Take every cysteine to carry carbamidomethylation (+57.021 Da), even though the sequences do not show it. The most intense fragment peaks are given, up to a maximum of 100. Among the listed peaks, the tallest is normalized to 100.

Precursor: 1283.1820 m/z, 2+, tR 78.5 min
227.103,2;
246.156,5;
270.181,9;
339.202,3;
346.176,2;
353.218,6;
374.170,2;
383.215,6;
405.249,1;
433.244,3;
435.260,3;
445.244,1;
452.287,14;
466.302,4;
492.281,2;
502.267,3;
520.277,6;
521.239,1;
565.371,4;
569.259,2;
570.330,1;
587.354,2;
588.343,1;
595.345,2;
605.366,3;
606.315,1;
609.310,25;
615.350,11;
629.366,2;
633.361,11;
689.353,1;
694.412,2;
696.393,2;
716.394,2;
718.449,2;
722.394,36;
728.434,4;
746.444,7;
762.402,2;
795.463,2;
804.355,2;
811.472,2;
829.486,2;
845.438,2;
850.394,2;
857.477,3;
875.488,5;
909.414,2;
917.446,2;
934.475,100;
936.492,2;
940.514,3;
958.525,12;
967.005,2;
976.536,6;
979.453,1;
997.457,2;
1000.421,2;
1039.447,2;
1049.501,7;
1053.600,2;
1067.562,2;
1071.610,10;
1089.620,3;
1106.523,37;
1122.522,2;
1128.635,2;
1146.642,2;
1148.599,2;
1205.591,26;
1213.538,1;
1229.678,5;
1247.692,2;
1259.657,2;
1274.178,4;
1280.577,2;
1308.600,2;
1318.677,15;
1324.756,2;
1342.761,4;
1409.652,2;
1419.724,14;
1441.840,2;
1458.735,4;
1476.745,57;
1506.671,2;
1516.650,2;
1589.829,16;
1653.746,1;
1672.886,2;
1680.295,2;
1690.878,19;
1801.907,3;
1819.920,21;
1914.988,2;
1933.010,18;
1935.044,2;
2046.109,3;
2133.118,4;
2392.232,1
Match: GLVYSIIETLGTLVGDPDLPEHAR
Match probability: 0.99
Modified residues: none | Formula: C115H185N29O37 | Calculated mass: 2564.3486 Da | Mass error: +0.3 ppm | Intensity explained: 82% | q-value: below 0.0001 | From protein: Major surface protein 3 (H16_A2393, Q0K933) | Position in protein: 45-68 | Organism: Cupriavidus necator | Neutral mass: 2564.349 Da | Order taken from the database: G1-V3, P17-D18, P20-E21, A23-R24
Annotated peaks:
y2: 246.156
y3: 383.215
y5: 609.310
y6: 722.394
y8: 934.475
y9: 1049.501
y10: 1106.523
y11: 1205.591
y12: 1318.677
y13: 1419.724
y14: 1476.745
y15: 1589.829
y16: 1690.878
y17: 1819.920
y18: 1933.010
y18^2+: 967.005
y20: 2133.118
y21^2+: 1148.599
b3: 270.181
b4: 433.244
b5: 520.277
b6: 633.361
b7: 746.444
b8: 875.488
b9: 976.536
b10: 1089.620
b11: 1146.642
b12: 1247.692
y8-NH3: 917.446
y14-H2O: 1458.735
y17-H2O: 1801.907
y18-H2O: 1914.988
b5-H2O: 502.267
b6-H2O: 615.350
b7-H2O: 728.434
b8-H2O: 857.477
b9-H2O: 958.525
b10-H2O: 1071.610
b11-H2O: 1128.635
b12-H2O: 1229.678
b13-H2O: 1342.761
b14-H2O: 1441.840
a4: 405.249
a5: 492.281
a6: 605.366
a7: 718.449
precursor-H2O^2+: 1274.178
int PE: 227.103

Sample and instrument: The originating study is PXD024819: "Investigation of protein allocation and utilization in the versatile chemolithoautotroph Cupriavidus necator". The sample is from Cupriavidus necator H16. Sample details: strain: H16 (DSM 428); genome: GCA_000009285.2; material: whole cells; setting: chemostat steady state; medium: minimal medium, ammonium limitation (fructose carbon source); dilution rate: 0.20 per hour. Digestion of the proteins employed trypsin. Spectra were acquired by HCD fragmentation; the instrument was Q Exactive HF.